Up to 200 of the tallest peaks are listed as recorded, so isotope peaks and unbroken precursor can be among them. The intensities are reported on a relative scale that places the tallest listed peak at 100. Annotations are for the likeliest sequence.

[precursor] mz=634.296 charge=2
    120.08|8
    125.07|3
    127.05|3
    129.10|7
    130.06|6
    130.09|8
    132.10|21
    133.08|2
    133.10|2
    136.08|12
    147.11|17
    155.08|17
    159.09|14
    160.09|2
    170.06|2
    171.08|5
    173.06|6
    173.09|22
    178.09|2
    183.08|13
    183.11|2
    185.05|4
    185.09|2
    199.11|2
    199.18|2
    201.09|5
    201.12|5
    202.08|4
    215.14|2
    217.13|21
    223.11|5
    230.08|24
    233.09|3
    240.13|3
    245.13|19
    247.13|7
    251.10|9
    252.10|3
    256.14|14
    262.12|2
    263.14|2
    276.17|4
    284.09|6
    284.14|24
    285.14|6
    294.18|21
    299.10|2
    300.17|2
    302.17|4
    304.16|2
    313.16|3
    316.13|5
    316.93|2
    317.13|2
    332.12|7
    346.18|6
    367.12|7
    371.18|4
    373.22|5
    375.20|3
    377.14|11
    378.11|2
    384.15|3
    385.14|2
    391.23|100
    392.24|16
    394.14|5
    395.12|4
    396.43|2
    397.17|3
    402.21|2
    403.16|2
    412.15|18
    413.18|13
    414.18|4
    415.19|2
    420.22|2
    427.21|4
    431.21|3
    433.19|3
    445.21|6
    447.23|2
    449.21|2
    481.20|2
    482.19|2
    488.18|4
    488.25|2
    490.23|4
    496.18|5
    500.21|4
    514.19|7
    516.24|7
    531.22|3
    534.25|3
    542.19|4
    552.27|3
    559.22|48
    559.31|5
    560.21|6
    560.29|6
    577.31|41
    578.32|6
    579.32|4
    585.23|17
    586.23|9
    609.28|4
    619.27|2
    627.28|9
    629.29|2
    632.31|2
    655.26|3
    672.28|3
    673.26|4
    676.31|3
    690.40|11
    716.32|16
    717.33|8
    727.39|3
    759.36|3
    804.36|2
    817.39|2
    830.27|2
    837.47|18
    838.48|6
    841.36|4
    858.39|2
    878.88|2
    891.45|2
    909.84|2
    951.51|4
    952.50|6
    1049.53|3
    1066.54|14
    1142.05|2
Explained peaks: 132.10 = y1, 247.13 = y2, 433.19 = y4, 619.27 = y5, 716.32 = y6, 251.10 = b2, 552.27 = b5, 233.09 = b2-H2O, 346.18 = b3-H2O, 447.23 = b4-H2O, 534.25 = b5-H2O, 817.39 = b7-H2O, 223.11 = a2, 136.08 = Y immonium, 159.09 = W immonium, 133.10 = y1 M+1, 160.09 = W immonium M+1, 252.10 = b2 M+1, 717.33 = y6 M+1
Call: YSLTSPWEGDL
Certainty: probable
Runners-up: n/a
Chemical formula: C58H82N12O20; Calculated mass: 1266.5768 Da; Bond coverage: 6 of 10; Precursor neutral mass: 1266.577 Da

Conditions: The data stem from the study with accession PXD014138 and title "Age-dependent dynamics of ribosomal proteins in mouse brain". Source organism: Mus musculus. Sample details: strain: CD-1 IGS. Proteolytic enzyme: trypsin. Instrument: Orbitrap Fusion.